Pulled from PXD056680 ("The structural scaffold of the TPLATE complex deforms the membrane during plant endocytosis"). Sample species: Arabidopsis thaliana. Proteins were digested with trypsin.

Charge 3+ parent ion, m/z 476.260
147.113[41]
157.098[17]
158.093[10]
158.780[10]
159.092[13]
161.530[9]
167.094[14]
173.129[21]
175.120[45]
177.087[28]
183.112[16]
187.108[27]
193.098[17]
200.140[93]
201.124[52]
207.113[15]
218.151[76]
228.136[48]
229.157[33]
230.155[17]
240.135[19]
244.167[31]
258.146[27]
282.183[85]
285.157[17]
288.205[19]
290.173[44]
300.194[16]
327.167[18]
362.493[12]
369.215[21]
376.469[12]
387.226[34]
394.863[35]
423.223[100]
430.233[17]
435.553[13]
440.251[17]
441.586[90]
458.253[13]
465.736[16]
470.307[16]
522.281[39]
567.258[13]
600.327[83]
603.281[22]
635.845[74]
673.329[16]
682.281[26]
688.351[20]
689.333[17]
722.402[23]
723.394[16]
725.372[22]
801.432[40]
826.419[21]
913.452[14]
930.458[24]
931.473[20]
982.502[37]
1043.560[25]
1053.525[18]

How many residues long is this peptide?
It has 13 residues.

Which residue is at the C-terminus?
K, that is, lysine.

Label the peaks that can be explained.
147.113 [y1], 157.098 [b1], 167.094 [y3 2+], 200.140 [a2], 201.124 [y2-NH3], 218.151 [y2], 228.136 [b2], 285.157 [b3], 430.233 [y4], 465.736 [y8 2+], 522.281 [y9 2+], 600.327 [y11 2+], 635.845 [y12 2+], 801.432 [y7], 913.452 [y8-NH3], 930.458 [y8], 1043.560 [y9]

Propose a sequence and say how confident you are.
[Carbamidomethyl]-VAGVLETNRPDAK, 85%

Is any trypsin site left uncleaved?
Missed cleavages: none.

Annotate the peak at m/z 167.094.
For m/z 167.094, the assignment is y3 2+: the last 3 residues (DAK), charge 2+.

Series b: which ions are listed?
b1, b2 and b3.

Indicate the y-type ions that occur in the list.
y1, y2, y3, y4, y7, y8, y9, y11 and y12.